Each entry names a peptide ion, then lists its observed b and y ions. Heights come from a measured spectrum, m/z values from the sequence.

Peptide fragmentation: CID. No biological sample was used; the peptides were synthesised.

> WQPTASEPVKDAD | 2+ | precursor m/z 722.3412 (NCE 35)
1129.5371|9999 y11
565.2722|2220 y11++
315.1452|1883 b2
644.3250|1181 y6
655.8224|873 b12++
860.3996|659 y8
996.4785|599 b9
620.3038|542 b11++
800.3574|457 b7
448.2038|377 y4
931.4367|338 y9
629.3015|223 y12++
584.2827|205 b5
773.3676|194 y7
1032.4844|189 y10
1124.5735|168 b10
671.3148|115 b6
513.2456|69 b4
1239.6005|66 b11
320.1089|56 y3
547.2722|55 y5
412.1979|35 b3
1310.6376|15 b12
897.4101|15 b8
387.1874|13 y7++
205.0819|12 y2
466.2220|9 y9++
1257.5957|8 y12

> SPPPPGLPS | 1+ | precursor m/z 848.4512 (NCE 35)
664.3665|9999 y7
646.3559|3188 b7
567.3137|937 y6
743.4086|334 b8
470.2609|285 y5
761.4192|243 y8
533.2719|139 b6
379.1976|31 b4
282.1448|18 b3
316.1867|16 y3
476.2504|13 b5
373.2082|2 y4

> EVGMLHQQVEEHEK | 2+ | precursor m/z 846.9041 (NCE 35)
773.8514|9999 b13++
732.8486|8920 y12++
1163.5439|8564 y9
782.3828|7485 y13++
1026.4851|4992 y8
671.2995|4179 y5
638.8177|3781 y10++
542.2569|3618 y4
898.4265|3213 y7
1151.5514|3154 b10
1280.5940|3066 b11
582.2756|2893 y9++
1022.5088|2739 b9
770.3679|2575 y6
413.2143|2510 y3
667.3232|2363 b6
795.3818|2276 b7
709.3301|2257 b12++
1276.6281|2225 y10
923.4404|1700 b8
1417.6528|1141 b12
704.3379|992 y11++
276.1554|656 y2
530.2643|497 b5
417.1802|425 b4
286.1397|423 b3
1546.6954|298 b13
1464.6899|230 y12
511.7580|203 b9++
576.2793|164 b10++
1407.6686|62 y11
398.1945|24 b7++

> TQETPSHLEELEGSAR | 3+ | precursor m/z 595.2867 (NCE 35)
777.8734|9999 y14++
713.3521|2846 y13++
662.8282|1667 y12++
390.2096|1291 y4
230.1135|1153 b2
519.2521|949 y5
697.8253|897 b12++
576.7620|693 b10++
769.8521|654 b14++
761.3788|560 y7
633.3041|431 b11++
632.3362|385 y6
359.1561|360 b3
890.4214|327 y8
512.2407|305 b9++
460.2038|290 b4
391.1774|265 b7++
614.3018|159 y11++
1003.5055|141 y9
570.7858|140 y10++
333.1881|113 y3
447.7194|96 b8++
726.3361|94 b13++
502.2564|94 y9++
1152.5167|76 b10
781.3475|72 b7
316.6718|67 y6++
841.9026|59 y15++
246.1561|55 y2
1023.4742|53 b9
557.2566|52 b5
644.2886|49 b6
805.3707|44 b15++
381.1931|34 y7++
1140.5643|27 y10
1265.6008|23 b11
175.1190|21 y1
894.4316|21 b8
260.1297|17 y5++
1324.6492|16 y12
1227.5964|14 y11
1394.6434|2 b12
167.0977|1 y3++

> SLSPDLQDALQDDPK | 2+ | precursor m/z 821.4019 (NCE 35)
677.8279|9999 y12++
721.3439|8359 y13++
1398.6383|2070 b13
1029.4847|1421 y9
901.4261|1396 y8
1354.6486|1128 y12
786.3992|731 y7
602.2780|668 y5
244.1656|614 y2
1283.6113|544 b12
1142.5688|485 y10
715.3621|455 y6
359.1925|442 y3
613.3192|425 b6
856.4047|392 b8
1040.5259|380 b10
1441.6805|361 y13
741.3777|359 b7
474.2195|309 y4
1257.5957|213 y11
927.4418|148 b9
1168.5845|147 b11
288.1554|144 b3
571.7880|132 y10++
629.3015|99 y11++
500.2351|89 b5
385.2082|27 b4
515.2460|24 y9++
1554.7646|19 y14

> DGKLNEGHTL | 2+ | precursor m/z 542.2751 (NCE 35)
476.7278|9999 b9++
484.7616|8940 y9++
426.2039|3337 b8++
670.3155|3117 y6
783.3995|3066 y7
851.4006|2529 b8
657.3203|2289 b6
427.2299|2215 y4
414.2347|2181 b4
233.1496|1531 y2
456.2509|1295 y8++
528.2776|859 b5
556.2725|835 y5
301.1506|716 b3
714.3417|698 b7
370.2085|521 y3
392.2034|225 y7++
952.4483|149 b9
911.4945|71 y8
173.0557|44 b2
968.5160|28 y9
329.1638|6 b6++